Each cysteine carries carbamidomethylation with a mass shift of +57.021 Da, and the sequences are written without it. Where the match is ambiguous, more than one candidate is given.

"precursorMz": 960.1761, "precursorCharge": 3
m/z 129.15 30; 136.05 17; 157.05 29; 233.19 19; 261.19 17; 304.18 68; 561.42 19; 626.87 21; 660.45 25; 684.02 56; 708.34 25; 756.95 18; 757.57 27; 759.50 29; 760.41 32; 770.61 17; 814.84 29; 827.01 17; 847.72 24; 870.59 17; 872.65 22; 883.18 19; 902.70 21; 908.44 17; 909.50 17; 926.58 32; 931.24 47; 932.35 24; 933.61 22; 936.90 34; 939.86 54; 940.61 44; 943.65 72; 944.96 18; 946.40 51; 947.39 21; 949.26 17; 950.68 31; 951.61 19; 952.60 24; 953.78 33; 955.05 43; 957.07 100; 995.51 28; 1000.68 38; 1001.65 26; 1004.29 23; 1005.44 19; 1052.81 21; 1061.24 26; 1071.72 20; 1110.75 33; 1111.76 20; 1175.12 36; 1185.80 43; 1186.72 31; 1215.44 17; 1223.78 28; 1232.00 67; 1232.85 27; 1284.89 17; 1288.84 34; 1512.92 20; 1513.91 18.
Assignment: (+43.01)-LFLNEDDKPHNPMVNAGAIVVTSLIK [75%]; something unlisted [25%]
Observed mass: 2877.506 Da
Identified fragments: 561.42 -> y5+ | 660.45 -> y6+ | 759.50 -> y7+ | 872.65 -> y8+ | 943.65 -> y9+ | 1000.68 -> y10+ | 1071.72 -> y11+ | 1185.80 -> y12+ | 1284.89 -> y13+ | 708.34 -> y14++ | 1512.92 -> y15+ | 756.95 -> y15++ | 931.24 -> y18++ | 1052.81 -> y20++ | 1232.00 -> y23++ | 908.44 -> y25+++ | 157.05 -> b1+ | 304.18 -> b2+ | 626.87 -> b10++ | 684.02 -> b11++ | 847.72 -> b14++ | 939.86 -> b16++ | 1004.29 -> b18++ | 926.58 -> y9-NH3+ | 129.15 -> a1+ or y1-H2O+ | 1001.65 -> y10+ 13C | 1186.72 -> y12+ 13C | 1513.91 -> y15+ 13C

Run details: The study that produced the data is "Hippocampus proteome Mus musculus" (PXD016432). Species of origin: Mus musculus. Peptides were produced with trypsin as the protease. The mass spectrometer used was Orbitrap Fusion ETD, with HCD as the fragmentation method. Fragments were measured at unit resolution, so match them within 0.5 m/z.